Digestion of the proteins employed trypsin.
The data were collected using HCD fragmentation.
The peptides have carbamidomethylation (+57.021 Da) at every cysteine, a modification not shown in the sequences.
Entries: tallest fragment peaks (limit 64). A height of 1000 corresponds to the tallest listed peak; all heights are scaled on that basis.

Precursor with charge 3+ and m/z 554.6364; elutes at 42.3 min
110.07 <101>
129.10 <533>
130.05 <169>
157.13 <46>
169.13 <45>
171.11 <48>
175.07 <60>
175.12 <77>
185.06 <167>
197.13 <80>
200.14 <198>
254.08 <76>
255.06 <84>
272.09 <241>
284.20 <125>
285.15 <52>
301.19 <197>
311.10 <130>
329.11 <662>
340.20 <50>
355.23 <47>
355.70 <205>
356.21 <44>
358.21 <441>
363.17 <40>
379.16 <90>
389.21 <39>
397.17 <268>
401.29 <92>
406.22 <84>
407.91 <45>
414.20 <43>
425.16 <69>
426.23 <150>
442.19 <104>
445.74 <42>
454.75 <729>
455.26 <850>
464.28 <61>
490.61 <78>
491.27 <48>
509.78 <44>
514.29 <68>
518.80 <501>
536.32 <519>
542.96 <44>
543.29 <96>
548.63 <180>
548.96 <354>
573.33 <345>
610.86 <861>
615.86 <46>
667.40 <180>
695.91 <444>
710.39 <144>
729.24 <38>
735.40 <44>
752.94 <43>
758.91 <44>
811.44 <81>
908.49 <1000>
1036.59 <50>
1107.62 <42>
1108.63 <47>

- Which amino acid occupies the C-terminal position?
  Residue: arginine (R).

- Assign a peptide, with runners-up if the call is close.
  (ac)-DNGLLAKPTHGDIIR
Probability: 0.99
Next best: none in contention

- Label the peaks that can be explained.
  175.12 → y1
401.29 → y3
573.33 → y5
710.39 → y6
355.70 → y6^2
811.44 → y7
406.22 → y7^2
908.49 → y8
454.75 → y8^2
1036.59 → y9
518.80 → y9^2
1107.62 → y10
610.86 → y11^2
667.40 → y12^2
695.91 → y13^2
464.28 → y13^3
272.09 → b2
329.11 → b3
442.19 → b4
426.23 → b8^2
445.74 → y8-H2O^2
254.08 → b2-H2O
255.06 → b2-NH3
311.10 → b3-H2O
425.16 → b4-NH3
130.05 → a1
414.20 → a4
548.63 → precursor-H2O^3
548.96 → precursor-NH3^3
171.11 → internal-GL
200.14 → internal-AK
284.20 → internal-GLL
285.15 → internal-NGL
110.07 → imm(H)
1108.63 → y10 M+1